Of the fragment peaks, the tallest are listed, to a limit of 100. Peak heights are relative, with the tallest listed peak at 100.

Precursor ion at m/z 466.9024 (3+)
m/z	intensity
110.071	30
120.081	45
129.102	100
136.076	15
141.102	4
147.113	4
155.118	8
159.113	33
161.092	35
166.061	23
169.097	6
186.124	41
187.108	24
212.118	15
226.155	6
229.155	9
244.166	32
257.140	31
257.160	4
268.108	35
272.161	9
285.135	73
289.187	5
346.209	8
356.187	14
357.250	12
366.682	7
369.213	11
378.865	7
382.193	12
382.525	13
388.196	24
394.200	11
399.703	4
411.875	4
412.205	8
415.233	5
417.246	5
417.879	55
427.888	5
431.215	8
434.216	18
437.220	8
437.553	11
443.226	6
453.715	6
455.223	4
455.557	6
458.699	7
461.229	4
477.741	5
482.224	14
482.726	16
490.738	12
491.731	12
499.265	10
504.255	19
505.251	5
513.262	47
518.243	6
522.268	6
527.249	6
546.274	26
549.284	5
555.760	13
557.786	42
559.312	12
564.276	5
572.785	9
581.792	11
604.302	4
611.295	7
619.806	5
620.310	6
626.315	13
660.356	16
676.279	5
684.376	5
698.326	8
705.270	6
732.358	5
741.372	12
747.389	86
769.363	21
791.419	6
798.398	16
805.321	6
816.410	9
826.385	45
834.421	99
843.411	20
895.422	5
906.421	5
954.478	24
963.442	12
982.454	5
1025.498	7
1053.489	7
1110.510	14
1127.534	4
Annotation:
b2: 285.135
y11^3+: 417.879
imm. F: 120.081
y10^2+: 557.786
y2: 161.092
a2: 257.140
imm. H: 110.071
b7-H2O^2+: 482.726
imm. Y: 136.076
b9: 1110.510
b9^2+: 555.760
y11^2+: 626.315
b7^2+: 491.731
y3-NH3: 272.161
y4: 346.209
b8: 1053.489
b5^2+: 366.682
b10-NH3^2+: 611.295
a8: 1025.498
b8^2+: 527.249
b8-H2O^2+: 518.243
b10^2+ isotope: 620.310
b5: 732.358
y3: 289.187
y5: 417.246
b6: 895.422
b10^2+: 619.806
b7: 982.454
AGK internal: 257.160
b4: 604.302
p-NH3^3+: 461.229
Plausible peptides:
- FHYRQYSAGKAA, probability 99%
Modifications: none; Chemical formula: C64H91N19O17; Calculated mass: 1397.6840 Da; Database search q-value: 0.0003; Source protein: Carbamoyl-phosphate synthase [ammonia], mitochondrial (CPS1, P31327); Taxon: Homo sapiens; Measured neutral mass: 1397.685 Da; Order not fixed by the main ion series: Y3-R4
Probable second peptide in the scan: VSSTSDLPK [z=2] - y1 147.113, b2 187.108, y2 244.166, y3 357.250, y5 559.312, y6 660.356, y7 747.389, y8 834.421

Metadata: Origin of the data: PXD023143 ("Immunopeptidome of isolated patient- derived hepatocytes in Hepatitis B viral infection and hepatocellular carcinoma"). Source organism: Homo sapiens. The sample: extract: HLA-I bound peptides (immunoprecipitation). Measurement was carried out with no protease digestion. The fragmentation method was HCD, and the measurements were made on Orbitrap Fusion Lumos.